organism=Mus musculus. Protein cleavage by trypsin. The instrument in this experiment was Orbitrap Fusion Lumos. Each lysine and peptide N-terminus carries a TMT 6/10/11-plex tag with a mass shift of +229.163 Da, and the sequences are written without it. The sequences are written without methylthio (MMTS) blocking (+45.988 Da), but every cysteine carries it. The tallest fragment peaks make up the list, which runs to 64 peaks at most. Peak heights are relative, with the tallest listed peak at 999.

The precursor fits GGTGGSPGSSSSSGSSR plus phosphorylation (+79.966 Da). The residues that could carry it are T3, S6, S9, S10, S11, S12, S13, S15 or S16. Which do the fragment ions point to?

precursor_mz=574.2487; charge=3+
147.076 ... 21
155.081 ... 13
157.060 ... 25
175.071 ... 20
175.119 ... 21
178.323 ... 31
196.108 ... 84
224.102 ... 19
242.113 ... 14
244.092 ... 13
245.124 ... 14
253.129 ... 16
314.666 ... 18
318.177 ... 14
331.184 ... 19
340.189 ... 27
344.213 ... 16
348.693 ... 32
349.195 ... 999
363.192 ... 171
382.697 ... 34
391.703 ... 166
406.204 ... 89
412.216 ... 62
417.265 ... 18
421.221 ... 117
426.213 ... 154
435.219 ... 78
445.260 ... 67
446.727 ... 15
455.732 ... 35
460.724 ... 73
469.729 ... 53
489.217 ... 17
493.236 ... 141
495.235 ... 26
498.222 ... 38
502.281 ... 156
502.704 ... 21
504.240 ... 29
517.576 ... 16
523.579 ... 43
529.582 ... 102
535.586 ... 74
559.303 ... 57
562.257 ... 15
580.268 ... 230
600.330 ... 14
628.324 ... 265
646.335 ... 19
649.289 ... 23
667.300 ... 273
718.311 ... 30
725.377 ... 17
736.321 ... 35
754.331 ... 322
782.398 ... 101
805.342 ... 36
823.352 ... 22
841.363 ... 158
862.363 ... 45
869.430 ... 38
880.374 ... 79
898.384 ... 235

The modification is located at S6, i.e. GGTGGS[Phospho]PGSSSSSGSSR. b(3) at 445.260, b(4) at 502.281 and b(5) at 559.303 can be explained by S6 but not by T3. Putting the modification on S6 matches y(11)^2+ at 498.222, y(9) at 841.363 and y(10) at 898.384; putting it on S9 does not. S6 accounts for y(8) at 754.331, y(9) at 841.363 and y(10) at 898.384, which S10 cannot do.

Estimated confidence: 0.99
What each peak is:
y(8): 754.33
y(7): 667.30
b(6)-98: 628.32
y(10): 898.38
y(6): 580.27
y(9): 841.36
b(4): 502.28
y(5): 493.24
b(8)-98: 782.40
y(4): 406.20
b(8): 880.37
b(3): 445.26
b(5): 559.30
b(8)-18: 862.36
b(9)-98: 869.43
y(11)^2+: 498.22
b(7)-18: 805.34
y(8)-18: 736.32
SS-18 internal: 157.06
y(7)-18: 649.29
b(7): 823.35
y(1): 175.12
SS-28 internal: 147.08
SS internal: 175.07
PGS-18 internal: 224.10
a(3): 417.27
b(7)-98: 725.38
y(11)-18^2+: 489.22
b(2): 344.21
y(6)-18: 562.26
y(2)-17: 245.12
PGS internal: 242.11
PG internal: 155.08